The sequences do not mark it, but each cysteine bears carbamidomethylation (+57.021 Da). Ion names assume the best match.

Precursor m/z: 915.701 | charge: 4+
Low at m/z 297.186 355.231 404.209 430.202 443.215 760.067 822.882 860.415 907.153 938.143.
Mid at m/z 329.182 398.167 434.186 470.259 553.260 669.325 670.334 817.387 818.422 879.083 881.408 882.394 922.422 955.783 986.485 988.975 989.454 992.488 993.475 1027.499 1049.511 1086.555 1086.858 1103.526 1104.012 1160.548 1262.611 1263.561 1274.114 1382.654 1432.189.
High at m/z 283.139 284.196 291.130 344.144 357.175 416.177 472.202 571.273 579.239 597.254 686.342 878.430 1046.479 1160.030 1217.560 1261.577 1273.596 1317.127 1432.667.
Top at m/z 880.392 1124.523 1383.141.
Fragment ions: 284.20 = b3, 344.14 = internal DLD, 355.23 = b4, 357.18 = internal LGAD, 443.22 = internal DLDV, 470.26 = b5, 472.20 = internal NLDE, 686.34 = y11-H2O^2, 878.43 = b24^3, 880.39 = y7, 988.98 = y16^2, 1046.48 = y17^2, 1124.52 = y9, 1160.03 = y19^2, 1261.58 = y10, 1273.60 = y21^2, 1317.13 = y22^2, 1382.65 = y23^2, 1432.19 = y24^2
Possible identities: {"ILGADLDVVMSLNNLDEESNKKHPFPCPTSYR": "90%"}
Bonds covered: 14 of 31 | Residues whose order the peaks leave open: I1-G3, L6-V8, L12-N13, N14-L15, E17-K22, P26-R32

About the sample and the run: Sample species: Homo sapiens. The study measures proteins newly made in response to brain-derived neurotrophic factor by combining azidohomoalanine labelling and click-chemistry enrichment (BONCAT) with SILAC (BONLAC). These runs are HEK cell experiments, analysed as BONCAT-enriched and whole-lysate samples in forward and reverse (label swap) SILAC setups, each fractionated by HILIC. Conditions of this sample: material: cultured cells; fraction: HILIC fraction 14. The proteins had been digested by trypsin. Fragmentation was carried out by HCD.